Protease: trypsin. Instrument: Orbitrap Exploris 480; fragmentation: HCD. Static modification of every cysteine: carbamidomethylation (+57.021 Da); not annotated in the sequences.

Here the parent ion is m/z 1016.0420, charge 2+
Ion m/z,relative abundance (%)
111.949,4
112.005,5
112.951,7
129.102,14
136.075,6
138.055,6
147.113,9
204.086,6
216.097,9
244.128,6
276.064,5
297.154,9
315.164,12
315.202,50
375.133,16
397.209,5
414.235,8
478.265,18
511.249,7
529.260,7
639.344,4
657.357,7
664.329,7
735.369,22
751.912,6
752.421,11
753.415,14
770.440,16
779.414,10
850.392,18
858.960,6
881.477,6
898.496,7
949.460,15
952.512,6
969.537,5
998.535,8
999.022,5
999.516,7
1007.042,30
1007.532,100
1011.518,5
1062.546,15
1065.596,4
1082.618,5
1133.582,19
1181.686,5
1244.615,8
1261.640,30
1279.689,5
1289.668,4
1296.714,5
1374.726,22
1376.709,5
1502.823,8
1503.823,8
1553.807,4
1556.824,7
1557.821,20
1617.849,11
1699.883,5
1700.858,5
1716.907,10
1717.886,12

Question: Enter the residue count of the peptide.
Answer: Peptide length = 19 residues.

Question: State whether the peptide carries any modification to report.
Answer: None.

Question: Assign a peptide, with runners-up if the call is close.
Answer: QSVVDKIQALVDAGEYPAK
Confidence in the match: 99%

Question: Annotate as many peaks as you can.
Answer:
129.10	y1-H2O
136.08	imm Y
147.11	y1
216.10	b2
244.13	internal DK
297.15	b3-H2O
315.16	b3
315.20	y3
397.21	b4-NH3
414.24	b4
478.27	y4
511.25	b5-H2O
529.26	b5
639.34	b6-H2O
657.36	b6
664.33	y6
735.37	y7
751.91	y14²⁺
752.42	b7-H2O
753.42	b7-NH3
770.44	b7
850.39	y8
881.48	b8-NH3
898.50	b8
949.46	y9
952.51	b9-NH3
969.54	b9
1007.04	prec-H2O²⁺
1007.53	prec-NH3²⁺
1062.55	y10
1065.60	b10-NH3
1082.62	b10
1133.58	y11
1181.69	b11
1244.62	y12-NH3
1261.64	y12
1279.69	b12-NH3
1296.71	b12
1374.73	y13
1502.82	y14
1503.82	y14 iso1
1553.81	b15
1617.85	y15